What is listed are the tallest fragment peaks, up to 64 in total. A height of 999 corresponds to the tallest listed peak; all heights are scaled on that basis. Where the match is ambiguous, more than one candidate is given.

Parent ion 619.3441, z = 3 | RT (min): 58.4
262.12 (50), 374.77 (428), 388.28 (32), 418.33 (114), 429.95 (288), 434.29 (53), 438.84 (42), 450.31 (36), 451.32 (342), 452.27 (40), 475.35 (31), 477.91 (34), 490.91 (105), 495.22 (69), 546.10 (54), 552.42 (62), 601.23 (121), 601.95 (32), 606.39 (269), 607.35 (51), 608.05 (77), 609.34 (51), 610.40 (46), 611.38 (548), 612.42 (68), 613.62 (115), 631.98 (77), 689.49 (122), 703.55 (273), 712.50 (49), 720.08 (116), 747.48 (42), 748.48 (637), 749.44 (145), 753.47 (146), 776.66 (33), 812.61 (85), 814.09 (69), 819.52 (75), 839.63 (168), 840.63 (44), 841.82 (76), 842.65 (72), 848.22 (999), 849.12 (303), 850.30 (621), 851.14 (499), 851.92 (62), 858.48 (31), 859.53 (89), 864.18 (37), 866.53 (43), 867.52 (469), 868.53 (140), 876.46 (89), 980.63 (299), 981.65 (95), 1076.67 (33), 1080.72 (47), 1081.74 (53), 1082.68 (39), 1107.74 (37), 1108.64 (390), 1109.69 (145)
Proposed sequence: (tmtpro)-LGMFNIQHC(cam)K(tmtpro) (confidence 99%)
Molecular formula: C70[13C]14H136N18[15N]4O20S2; Calculated mass: 1855.0094 Da; Mass error: +0.6 ppm; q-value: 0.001; Order taken from the database: none
Assignments:
374.77,y3^2
418.33,b1
438.84,y4^2
451.32,y1
452.27,y1 13C
475.35,b2
490.91,b6^2
495.22,y5^2
552.42,y6^2
606.39,b3
607.35,b3 13C
611.38,y2
612.42,y2 13C
613.62,p-H2O^3
703.55,b9^2
720.08,y9^2
748.48,y3
749.44,y3 13C
753.47,b4
858.48,y4-H2O
859.53,y4-NH3
867.52,b5
868.53,b5 13C
876.46,y4
980.63,b6
981.65,b6 13C
1108.64,b7
1109.69,b7 13C

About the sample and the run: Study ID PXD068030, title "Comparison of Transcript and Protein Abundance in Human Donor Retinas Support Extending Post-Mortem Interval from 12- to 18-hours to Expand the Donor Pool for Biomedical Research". Biological source: Homo sapiens. Cleavage enzyme: trypsin. The fragmentation method was CID, and the measurements were made on Orbitrap Eclipse. Fragment tolerance: 0.5 m/z.